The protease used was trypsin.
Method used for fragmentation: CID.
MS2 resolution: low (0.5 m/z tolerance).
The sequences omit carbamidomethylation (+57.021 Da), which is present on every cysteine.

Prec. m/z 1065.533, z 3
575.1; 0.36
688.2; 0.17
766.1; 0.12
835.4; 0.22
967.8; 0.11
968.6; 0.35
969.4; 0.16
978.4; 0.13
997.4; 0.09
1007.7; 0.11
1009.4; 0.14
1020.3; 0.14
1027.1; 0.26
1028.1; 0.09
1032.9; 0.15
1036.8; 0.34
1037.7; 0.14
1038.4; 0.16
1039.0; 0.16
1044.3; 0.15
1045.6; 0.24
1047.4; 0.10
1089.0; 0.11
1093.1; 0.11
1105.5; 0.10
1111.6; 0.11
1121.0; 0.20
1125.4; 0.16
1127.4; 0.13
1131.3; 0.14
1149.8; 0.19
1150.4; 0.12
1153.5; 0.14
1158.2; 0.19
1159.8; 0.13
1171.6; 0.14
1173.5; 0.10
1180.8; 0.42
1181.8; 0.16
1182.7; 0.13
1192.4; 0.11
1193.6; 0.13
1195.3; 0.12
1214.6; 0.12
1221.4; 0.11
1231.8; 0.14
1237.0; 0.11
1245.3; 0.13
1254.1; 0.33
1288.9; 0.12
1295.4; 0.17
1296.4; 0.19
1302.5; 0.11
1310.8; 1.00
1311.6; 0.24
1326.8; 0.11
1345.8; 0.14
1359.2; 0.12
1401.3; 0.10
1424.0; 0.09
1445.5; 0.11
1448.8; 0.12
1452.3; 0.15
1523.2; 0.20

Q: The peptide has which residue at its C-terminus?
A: Lysine, written K.

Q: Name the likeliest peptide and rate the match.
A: LDYLDLYLIHWPQGFQSGNVFLPTDDK - 99%

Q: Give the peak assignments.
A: 575.1 (y5), 688.2 (y6), 835.4 (y7), 968.6 (y17²⁺), 1009.4 (b8), 1036.8 (y18²⁺), 1045.6 (b17²⁺), 1105.5 (y10), 1131.3 (b19²⁺), 1180.8 (b20²⁺), 1192.4 (y11), 1231.8 (y21²⁺), 1254.1 (b21²⁺), 1310.8 (b22²⁺), 1345.8 (y23²⁺), 1359.2 (b23²⁺), 1445.5 (b11)

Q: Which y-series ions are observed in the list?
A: y5, y6, y7, y10, y11, y17, y18, y21 and y23.